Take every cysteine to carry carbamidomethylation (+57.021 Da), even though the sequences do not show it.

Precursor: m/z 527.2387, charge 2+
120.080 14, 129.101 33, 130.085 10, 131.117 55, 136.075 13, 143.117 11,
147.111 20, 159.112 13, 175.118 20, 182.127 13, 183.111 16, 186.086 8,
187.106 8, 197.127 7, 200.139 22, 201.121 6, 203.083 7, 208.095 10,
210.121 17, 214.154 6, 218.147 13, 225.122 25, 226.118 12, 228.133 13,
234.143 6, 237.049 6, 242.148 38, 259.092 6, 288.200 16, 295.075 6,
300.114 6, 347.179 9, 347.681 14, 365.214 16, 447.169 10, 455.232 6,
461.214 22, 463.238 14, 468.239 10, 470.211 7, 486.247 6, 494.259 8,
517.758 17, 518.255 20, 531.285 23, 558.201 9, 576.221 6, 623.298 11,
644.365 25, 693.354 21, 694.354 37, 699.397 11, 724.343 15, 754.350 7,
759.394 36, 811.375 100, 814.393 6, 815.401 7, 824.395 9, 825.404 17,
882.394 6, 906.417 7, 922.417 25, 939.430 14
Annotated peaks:
m/z 175.118: y1
m/z 288.200: y2
m/z 295.075: b2
m/z 531.285: y4
m/z 644.365: y5
m/z 759.394: y6
m/z 906.417: y7
Best match: M[+15.9949]M[+15.9949]DINEIR
Match confidence: 90%
Calculated monoisotopic mass: 1052.4631 Da; Error: -0.2 ppm; Explained intensity: 13%

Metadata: The protease here was trypsin. How were the spectra acquired? On Orbitrap Exploris 480, using HCD.